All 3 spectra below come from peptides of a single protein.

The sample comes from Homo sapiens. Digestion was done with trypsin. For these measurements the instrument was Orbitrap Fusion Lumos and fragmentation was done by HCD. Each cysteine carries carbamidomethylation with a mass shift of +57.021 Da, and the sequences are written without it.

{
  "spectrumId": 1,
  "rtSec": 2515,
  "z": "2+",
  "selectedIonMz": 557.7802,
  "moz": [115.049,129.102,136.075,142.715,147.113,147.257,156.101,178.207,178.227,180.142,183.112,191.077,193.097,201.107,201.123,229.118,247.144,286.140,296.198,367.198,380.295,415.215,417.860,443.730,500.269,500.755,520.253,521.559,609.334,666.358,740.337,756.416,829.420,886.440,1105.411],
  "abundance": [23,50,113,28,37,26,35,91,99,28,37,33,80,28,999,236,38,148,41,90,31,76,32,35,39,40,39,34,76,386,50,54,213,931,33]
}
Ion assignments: 129.10 y1-H2O | 136.08 imm Y | 147.11 y1 | 201.12 a2 | 229.12 b2 | 286.14 b3 | 367.20 y3 | 415.22 y6++ | 443.73 y7++ | 500.27 y8++ | 520.25 int GYGK[+114.0429] | 609.33 y4 | 666.36 y5 | 829.42 y6 | 886.44 y7
Ranked matches:
#1 DLGYGK[+114.0429]GYK (prob. 99%)

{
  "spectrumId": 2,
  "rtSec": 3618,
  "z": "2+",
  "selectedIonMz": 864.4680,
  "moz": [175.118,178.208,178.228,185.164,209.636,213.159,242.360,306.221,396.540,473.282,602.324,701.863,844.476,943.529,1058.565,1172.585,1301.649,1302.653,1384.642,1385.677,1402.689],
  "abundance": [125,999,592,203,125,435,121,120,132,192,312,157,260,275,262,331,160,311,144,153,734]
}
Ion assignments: 175.12 y1 | 185.16 a2 | 213.16 b2 | 473.28 y4 | 602.32 y5 | 943.53 y7 | 1058.57 y8 | 1301.65 y10 | 1402.69 y11
Ranked matches:
#1 VLITENDVK[+114.0429]EGLQR (prob. 99%)

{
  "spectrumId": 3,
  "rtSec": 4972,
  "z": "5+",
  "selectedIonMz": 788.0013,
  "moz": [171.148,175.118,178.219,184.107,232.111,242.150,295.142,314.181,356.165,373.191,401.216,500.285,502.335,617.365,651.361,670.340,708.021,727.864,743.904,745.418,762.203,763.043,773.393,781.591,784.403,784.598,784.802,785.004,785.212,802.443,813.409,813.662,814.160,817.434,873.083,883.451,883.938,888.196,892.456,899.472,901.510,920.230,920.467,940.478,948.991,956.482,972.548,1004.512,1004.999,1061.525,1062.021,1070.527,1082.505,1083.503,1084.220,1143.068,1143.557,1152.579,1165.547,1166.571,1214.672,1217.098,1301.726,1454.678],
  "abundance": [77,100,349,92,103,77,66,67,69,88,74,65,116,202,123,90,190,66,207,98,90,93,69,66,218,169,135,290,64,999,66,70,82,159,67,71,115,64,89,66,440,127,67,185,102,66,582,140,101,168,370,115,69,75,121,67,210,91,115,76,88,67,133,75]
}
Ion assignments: 175.12 y1 | 232.11 a2 | 242.15 int LQ | 314.18 int K[+114.0429]A | 356.17 b3-NH3 | 373.19 b3 | 401.22 int SK[+114.0429]A | 500.29 int SK[+114.0429]AV | 502.34 y4 | 617.37 y5 | 651.36 y11++ | 743.90 y13++ | 745.42 y6 | 784.40 b14++ | 784.60 precursor-NH3^5 | 784.80 precursor-NH3^5 isotope | 785.00 precursor-NH3^5 2nd isotope | 802.44 y7 | 817.43 y14++ | 883.45 b16-H2O++ | 883.94 b16-NH3++ | 892.46 b16++ | 901.51 y8 | 940.48 b17-NH3++ | 948.99 b17++ | 956.48 y16++ | 972.55 y9 | 1004.51 b18-NH3++ | 1061.53 b19-H2O++ | 1062.02 b19-NH3++ | 1070.53 b19++ | 1084.22 y28+++ | 1143.07 b20-H2O++ | 1143.56 b20-NH3++ | 1166.57 b11-NH3 | 1214.67 y10 | 1217.10 b21-NH3++ | 1301.73 y11
Ranked matches:
#1 QMLQGKPLADTMRPDTLQDYFGQSK[+114.0429]AVGQDTLLR (prob. 99%)

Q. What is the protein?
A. ATPase WRNIP1 (WRNIP1, Q96S55).

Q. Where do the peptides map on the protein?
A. QMLQGKPLADTMRPDTLQDYFGQSKAVGQDTLLR (220-253), VLITENDVKEGLQR (474-487), DLGYGKGYK (628-636).

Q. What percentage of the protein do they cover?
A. 57 out of 665 residues (9%).